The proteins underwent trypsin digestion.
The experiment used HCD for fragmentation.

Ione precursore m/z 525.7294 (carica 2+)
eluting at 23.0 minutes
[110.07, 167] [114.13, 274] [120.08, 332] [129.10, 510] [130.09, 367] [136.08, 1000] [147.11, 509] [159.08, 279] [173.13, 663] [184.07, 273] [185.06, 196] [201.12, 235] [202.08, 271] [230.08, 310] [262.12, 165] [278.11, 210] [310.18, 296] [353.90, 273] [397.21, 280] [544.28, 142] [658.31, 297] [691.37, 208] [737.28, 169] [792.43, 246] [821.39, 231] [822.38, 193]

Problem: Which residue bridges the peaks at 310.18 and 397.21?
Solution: Peak-to-peak difference 87.03; matches serine (S), residue mass 87.03.

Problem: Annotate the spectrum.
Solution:
136.08	immonium Y
129.10	y1-H2O
147.11	y1
130.09	y1-NH3
120.08	immonium F
230.08	b2
658.31	y5
310.18	y2
397.21	y3
202.08	a2
821.39	y6
278.11	int(YN)
822.38	y6 iso1
262.12	int(NF)
544.28	y4

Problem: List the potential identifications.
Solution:
  NDYNFSYK	0.99

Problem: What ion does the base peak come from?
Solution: m/z 136.08 is due to immonium Y, that is, the immonium ion of tyrosine.

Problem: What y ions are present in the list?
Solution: y1, y2, y3, y4, y5 and y6.

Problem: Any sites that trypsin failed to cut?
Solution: Zero missed sites.

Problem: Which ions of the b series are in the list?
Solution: b2.